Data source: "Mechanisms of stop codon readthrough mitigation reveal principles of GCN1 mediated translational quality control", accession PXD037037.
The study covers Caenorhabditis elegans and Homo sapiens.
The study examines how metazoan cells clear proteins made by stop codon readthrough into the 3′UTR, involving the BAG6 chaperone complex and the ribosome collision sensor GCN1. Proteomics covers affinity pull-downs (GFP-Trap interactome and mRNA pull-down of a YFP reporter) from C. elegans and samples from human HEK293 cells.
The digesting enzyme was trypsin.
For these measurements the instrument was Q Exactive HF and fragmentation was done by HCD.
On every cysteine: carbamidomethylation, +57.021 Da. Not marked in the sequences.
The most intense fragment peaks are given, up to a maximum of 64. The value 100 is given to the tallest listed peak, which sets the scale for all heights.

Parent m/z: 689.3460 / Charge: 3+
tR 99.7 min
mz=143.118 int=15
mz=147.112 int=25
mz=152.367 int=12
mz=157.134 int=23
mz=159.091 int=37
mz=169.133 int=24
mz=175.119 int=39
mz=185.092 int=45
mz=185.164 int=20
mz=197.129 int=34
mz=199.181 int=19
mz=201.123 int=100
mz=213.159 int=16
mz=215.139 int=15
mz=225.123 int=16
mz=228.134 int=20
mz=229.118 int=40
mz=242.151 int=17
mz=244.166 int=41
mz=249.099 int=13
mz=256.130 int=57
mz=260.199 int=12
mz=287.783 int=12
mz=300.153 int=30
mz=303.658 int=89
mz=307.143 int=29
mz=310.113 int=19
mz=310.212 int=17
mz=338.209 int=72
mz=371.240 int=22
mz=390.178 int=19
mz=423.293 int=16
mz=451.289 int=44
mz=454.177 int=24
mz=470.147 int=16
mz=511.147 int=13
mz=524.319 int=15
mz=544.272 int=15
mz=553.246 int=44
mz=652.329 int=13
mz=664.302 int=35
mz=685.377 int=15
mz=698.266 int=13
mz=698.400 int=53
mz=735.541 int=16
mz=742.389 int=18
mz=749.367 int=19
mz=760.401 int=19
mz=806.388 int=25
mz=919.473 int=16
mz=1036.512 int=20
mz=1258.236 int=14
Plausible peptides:
1) [-17.0265]-QLILVGDHCQLGPVVM[+15.9949]CK: very high
Chemical formula: C89H148N24O26S3 | Theoretical neutral mass: 2065.0159 Da | Intensity explained: 36% | Backbone bonds with an ion: 11 of 17 | Organism: Homo sapiens | Order not fixed by the main ion series: V5-Q10, P13-V14
Peak identities: {"147.112": "y1", "197.129": "a2", "225.123": "b2", "307.143": "y2", "310.113": "internal-GDH", "310.212": "a3", "338.209": "b3", "390.178": "y3-CH4SO", "423.293": "a4", "451.289": "b4", "454.177": "y3", "470.147": "internal-GDHC", "553.246": "y4", "652.329": "y17+++", "664.302": "y11-NH3++", "742.389": "y7-CH4SO", "749.367": "y6", "806.388": "y7", "919.473": "y8"}